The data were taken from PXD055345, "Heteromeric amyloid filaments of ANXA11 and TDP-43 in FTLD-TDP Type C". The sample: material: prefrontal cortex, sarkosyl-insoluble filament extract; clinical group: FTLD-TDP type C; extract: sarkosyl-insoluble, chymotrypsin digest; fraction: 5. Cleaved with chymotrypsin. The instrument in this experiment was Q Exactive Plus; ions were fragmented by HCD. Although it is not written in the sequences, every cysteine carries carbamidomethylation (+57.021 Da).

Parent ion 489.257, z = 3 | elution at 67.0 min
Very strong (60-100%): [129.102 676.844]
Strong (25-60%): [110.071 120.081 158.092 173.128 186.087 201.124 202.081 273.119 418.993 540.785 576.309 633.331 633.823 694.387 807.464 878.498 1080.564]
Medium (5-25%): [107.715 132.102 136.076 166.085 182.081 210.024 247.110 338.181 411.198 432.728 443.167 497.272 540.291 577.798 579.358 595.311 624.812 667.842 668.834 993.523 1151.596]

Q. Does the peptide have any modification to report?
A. No.

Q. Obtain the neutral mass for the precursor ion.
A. With 1.00728 as the proton mass, (m/z − 1.00728) × 3 = 1464.749 Da.

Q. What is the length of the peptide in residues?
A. The peptide is 13 residues long.

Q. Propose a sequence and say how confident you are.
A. ISNASDALDKIRY (confident)

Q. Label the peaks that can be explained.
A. {"136.076": "imm. Y", "158.092": "int. NA-CO", "173.128": "a2", "182.081": "y1", "186.087": "int. NA", "201.124": "b2", "202.081": "int. SN", "273.119": "int. SNA", "338.181": "y2", "497.272": "y8(2+)", "540.785": "y9(2+)", "576.309": "y10(2+)", "579.358": "y4", "624.812": "y11-NH3(2+)", "633.331": "y11(2+)", "667.842": "y12-H2O(2+)", "676.844": "y12(2+)", "694.387": "y5", "807.464": "y6", "878.498": "y7", "993.523": "y8", "1080.564": "y9", "1151.596": "y10"}

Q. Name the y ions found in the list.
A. y1, y2, y4, y5, y6, y7, y8, y9, y10, y11 and y12.